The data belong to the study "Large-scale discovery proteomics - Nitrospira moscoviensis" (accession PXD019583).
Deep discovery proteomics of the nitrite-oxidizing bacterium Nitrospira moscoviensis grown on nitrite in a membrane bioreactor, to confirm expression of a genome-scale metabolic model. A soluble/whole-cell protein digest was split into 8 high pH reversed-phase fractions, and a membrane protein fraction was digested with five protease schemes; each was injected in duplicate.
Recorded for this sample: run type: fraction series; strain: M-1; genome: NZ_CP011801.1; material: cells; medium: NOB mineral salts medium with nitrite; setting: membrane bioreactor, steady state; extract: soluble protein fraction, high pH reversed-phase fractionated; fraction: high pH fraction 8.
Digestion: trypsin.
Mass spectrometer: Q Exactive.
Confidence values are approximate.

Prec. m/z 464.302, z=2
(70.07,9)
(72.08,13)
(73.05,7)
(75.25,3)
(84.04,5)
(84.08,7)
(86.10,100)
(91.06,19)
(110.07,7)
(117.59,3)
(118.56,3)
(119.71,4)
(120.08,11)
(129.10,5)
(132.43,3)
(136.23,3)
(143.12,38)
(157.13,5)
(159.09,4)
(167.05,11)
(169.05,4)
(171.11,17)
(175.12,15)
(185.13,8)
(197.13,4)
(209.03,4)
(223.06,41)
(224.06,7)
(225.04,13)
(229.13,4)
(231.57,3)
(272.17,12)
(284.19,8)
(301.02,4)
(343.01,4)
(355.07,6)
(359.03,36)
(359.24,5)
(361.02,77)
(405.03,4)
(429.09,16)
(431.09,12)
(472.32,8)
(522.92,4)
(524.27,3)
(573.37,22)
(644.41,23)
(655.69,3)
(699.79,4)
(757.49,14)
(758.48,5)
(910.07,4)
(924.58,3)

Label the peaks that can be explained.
[(175.12, "y1 +R"), (359.24, "y3 +LA"), (472.32, "y4 +L"), (573.37, "y5 +T"), (644.41, "y6 +A"), (757.49, "y7 +L"), (171.11, "b2 +GL"), (284.19, "b3 +L"), (229.13, "y2-NH3"), (143.12, "a2"), (86.10, "imm(L/I)")]

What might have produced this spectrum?
GLLATLLAR
ID confidence: 0.99